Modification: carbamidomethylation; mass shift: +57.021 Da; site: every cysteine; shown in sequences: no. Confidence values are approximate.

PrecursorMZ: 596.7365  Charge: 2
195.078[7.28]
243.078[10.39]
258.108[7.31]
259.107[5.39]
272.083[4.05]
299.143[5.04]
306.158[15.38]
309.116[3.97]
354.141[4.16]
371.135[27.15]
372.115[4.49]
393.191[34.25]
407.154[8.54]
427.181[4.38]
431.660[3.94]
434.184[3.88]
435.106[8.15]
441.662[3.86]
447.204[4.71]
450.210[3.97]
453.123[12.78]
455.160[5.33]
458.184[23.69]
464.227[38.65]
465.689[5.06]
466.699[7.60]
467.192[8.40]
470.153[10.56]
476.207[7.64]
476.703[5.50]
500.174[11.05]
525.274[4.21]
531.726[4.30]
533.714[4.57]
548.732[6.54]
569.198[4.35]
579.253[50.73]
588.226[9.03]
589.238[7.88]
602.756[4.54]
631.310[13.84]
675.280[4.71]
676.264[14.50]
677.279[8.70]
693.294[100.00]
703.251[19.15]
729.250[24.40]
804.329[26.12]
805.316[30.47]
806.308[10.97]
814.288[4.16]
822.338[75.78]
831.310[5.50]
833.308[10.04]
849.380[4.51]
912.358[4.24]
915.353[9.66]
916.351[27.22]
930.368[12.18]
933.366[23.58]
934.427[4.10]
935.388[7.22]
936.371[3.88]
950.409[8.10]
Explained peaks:
m/z 306.158: y2 +MR
m/z 393.191: y3 +S
m/z 464.227: y4 +A
m/z 579.253: y5 +D
m/z 693.294: y6 +N
m/z 822.338: y7 +E
m/z 243.078: b2 +[Glu->pyro-Glu]-EM
m/z 371.135: b3 +Q
m/z 500.174: b4 +E
m/z 729.250: b6 +ND
m/z 447.204: y4-NH3
m/z 675.280: y6-H2O
m/z 676.264: y6-NH3
m/z 804.329: y7-H2O
m/z 805.316: y7-NH3
m/z 933.366: y8-NH3
m/z 466.699: y8-H2O^2
m/z 467.192: y8-NH3^2
m/z 588.226: parent-NH3^2
m/z 258.108: internal-QE
Candidate: [Glu->pyro-Glu]-EMQENDASMR [75%]

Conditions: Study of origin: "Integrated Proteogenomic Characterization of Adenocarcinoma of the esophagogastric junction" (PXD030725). The sample comes from Homo sapiens. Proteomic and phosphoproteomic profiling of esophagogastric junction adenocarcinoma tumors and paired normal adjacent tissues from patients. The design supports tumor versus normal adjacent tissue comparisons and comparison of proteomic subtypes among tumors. Tissue ground under liquid nitrogen, lysed, TCA precipitated, trypsin digested; phosphopeptides enriched by IMAC; nanoElute reversed-phase gradient, timsTOF Pro in PASEF mode. Digest: trypsin.